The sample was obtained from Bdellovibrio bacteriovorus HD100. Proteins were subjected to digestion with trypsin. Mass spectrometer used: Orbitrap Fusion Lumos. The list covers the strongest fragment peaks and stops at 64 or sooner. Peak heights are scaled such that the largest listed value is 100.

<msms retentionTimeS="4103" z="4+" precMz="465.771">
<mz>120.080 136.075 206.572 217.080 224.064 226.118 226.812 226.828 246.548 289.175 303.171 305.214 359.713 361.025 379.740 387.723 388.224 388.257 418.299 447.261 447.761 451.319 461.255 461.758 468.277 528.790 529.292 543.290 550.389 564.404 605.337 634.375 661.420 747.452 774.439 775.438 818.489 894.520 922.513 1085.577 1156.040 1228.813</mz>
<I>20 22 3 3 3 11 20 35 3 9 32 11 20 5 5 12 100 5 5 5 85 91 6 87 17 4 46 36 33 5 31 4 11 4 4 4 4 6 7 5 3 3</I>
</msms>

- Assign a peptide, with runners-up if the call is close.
  (tmtpro)-YHLGFYPQVK(tmtpro)
Reliability: 0.99
Other possibilities: nothing close

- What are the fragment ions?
  immonium F = 120.080, immonium Y = 136.075, internal-PQ = 226.118, b2 2+ = 303.171, cleaved tag = 305.214, b3 2+ = 359.713, y4-NH3 2+ = 379.740, b4 2+ = 388.224, y4 2+ = 388.257, y1 = 451.319, b5 2+ = 461.758, b1 = 468.277, b6 2+ = 543.290, y2 = 550.389, b2 = 605.337, y3-NH3 = 661.420, a4 = 747.452, b4 = 775.438, a5 = 894.520, b5 = 922.513, b6 = 1085.577

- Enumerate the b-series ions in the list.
  b1, b2, b3, b4, b5 and b6.